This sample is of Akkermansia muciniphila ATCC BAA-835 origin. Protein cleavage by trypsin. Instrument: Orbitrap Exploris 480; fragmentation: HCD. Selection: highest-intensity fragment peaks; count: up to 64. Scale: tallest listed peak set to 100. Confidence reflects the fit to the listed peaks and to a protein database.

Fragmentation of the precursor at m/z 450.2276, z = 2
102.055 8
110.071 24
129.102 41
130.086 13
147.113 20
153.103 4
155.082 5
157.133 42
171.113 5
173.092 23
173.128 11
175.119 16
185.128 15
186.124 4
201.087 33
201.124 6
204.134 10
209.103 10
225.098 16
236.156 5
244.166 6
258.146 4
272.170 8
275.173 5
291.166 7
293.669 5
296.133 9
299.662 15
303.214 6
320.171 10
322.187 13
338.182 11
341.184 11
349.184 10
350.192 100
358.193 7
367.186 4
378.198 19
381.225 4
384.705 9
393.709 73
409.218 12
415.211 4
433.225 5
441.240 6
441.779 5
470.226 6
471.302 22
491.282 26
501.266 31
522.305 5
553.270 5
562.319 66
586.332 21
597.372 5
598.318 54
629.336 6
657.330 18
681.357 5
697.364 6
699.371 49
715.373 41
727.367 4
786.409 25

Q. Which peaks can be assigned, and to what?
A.
147.113: y1
275.173: y2
501.266: y4
598.318: y5
299.662: y5²⁺
699.371: y6
350.192: y6²⁺
201.087: b2
129.102: y1-H2O
130.086: y1-NH3
258.146: y2-NH3
681.357: y6-H2O
341.184: y6-H2O²⁺
173.092: a2
102.055: Imm-E

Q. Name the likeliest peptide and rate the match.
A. AETPPEQK - confident, 99%
Another precursor seems to contribute: ISHAISSGK (2+), giving b2 201.124, y2 204.134, y3 291.166, b3 338.182, y4 378.198, b4 409.218, y5 491.282, b5 522.305, y6 562.319, y8 786.409